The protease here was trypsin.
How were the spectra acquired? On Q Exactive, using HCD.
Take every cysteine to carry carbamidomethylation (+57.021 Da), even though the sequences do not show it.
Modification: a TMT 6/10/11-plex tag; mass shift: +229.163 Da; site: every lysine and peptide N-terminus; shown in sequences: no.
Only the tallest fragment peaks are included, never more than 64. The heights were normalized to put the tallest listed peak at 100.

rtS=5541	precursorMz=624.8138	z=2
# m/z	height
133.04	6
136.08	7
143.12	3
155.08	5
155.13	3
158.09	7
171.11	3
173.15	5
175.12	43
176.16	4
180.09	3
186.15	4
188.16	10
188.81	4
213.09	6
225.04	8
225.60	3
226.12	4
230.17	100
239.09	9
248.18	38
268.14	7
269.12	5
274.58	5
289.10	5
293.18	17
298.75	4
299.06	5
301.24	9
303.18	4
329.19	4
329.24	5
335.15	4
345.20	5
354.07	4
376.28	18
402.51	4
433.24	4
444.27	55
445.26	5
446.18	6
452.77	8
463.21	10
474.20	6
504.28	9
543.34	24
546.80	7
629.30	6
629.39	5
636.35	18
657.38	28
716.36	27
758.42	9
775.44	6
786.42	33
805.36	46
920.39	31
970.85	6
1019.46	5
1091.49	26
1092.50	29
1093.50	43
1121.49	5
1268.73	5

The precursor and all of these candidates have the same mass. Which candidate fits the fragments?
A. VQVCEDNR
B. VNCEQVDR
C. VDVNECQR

The peptide is VDVNECQR (C). Matches (b and y ions) = 3 for A, 3 for B and 10 for C.

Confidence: 0.99
Ions assigned: 230.17: intact tag; 444.27: b2; 805.36: y6; 175.12: y1; 786.42: b5; 920.39: y7; 657.38: b4; 543.34: b3; 463.21: y3; 758.42: a5; 301.24: a1; 158.09: y1-NH3; 133.04: C(cam) immonium; 446.18: y3-NH3; 629.39: a4; 329.24: b1; 303.18: y2